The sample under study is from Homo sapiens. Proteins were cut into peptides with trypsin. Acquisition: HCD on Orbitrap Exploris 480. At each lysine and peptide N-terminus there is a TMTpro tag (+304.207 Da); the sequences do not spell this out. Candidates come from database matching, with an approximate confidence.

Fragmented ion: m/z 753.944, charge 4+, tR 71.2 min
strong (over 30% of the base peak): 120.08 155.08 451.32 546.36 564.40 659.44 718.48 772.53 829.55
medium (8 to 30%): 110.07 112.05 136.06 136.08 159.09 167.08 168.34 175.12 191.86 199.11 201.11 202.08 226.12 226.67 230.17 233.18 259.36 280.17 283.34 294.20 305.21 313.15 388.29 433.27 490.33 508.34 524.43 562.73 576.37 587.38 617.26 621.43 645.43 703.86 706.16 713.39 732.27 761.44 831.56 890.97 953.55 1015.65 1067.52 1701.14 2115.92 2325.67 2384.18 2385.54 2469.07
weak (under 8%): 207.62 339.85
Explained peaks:
718.48 → y4
659.44 → b3
546.36 → b2
772.53 → b4
829.55 → b5
564.40 → y2
433.27 → b1
305.21 → cleaved tag
226.12 → internal PGA
1015.65 → y7
621.43 → y3
587.38 → internal PGK
831.56 → y5
202.08 → internal SGG
313.15 → internal PNT
Match: QILLGPNTGLSGGM[Oxidation]PGALPSLPGKI - good
Modified residues: oxidation on M14; Calculated monoisotopic mass: 3011.7339 Da; Bond coverage: 10 of 24; Stretches of unproven order: P6-L18, P19-S20, K24-I25